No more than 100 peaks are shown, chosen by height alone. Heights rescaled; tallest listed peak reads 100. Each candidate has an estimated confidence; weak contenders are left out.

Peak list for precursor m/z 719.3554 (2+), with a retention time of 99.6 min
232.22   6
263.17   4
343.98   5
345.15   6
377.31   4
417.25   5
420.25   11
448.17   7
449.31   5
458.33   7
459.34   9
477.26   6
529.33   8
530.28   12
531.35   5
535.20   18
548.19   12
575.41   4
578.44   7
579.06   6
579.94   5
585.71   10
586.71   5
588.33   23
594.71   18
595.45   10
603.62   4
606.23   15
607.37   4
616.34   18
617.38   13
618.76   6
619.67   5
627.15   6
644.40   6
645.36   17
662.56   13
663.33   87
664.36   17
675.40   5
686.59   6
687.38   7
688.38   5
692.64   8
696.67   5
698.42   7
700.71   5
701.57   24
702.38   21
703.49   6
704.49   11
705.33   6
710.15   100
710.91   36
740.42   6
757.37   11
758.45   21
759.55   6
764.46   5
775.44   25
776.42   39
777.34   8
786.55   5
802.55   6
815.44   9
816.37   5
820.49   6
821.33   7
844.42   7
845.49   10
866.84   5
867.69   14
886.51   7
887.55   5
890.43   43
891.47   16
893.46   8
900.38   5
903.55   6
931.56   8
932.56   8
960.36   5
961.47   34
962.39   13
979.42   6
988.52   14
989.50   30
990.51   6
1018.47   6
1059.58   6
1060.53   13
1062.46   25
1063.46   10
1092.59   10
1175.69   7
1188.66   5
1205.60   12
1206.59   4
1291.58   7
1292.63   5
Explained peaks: 420.25 -> y3 +C[+71.0371]VK; 535.20 -> y4 +D; 606.23 -> y5 +A; 663.33 -> y6 +G; 776.42 -> y7 +L; 890.43 -> y8 +N; 961.47 -> y9 +A; 1062.46 -> y10 +T; 1175.69 -> y11 +L; 263.17 -> b2 +FD; 477.26 -> b4 +LT; 548.19 -> b5 +A; 775.44 -> b7 +NL; 903.55 -> b9 +GA; 1018.47 -> b10 +D; 1291.58 -> b12 +C[+71.0371]V; 459.34 -> b4-18; 530.28 -> b5-18; 757.37 -> b7-18; 815.44 -> b8-17; 886.51 -> b9-17; 588.33 -> y11^2 or y5-18; 645.36 -> b6-17 or y6-18; 758.45 -> b7-17 or y7-18; 710.15 -> parent-18^2; 531.35 -> b5-18 M+1; 607.37 -> y5 M+1; 664.36 -> y6 M+1; 777.34 -> y7 M+1; 816.37 -> b8-17 M+1; 891.47 -> y8 M+1; 962.39 -> y9 M+1; 1063.46 -> y10 M+1; 1292.63 -> b12 M+1
Plausible peptides:
1. FDLTANLGADC[+71.0371]VK, probability 75%
Observed mass: 1436.696 Da

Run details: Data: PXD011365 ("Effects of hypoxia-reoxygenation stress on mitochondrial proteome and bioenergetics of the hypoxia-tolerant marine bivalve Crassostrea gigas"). Species: Magallana gigas. The sample: material: gill mitochondria; extract: phosphoprotein-enriched mitochondrial proteins. The digestion used trypsin. The data were collected using CID fragmentation. Fragment masses are of low resolution, good to about 0.5 m/z.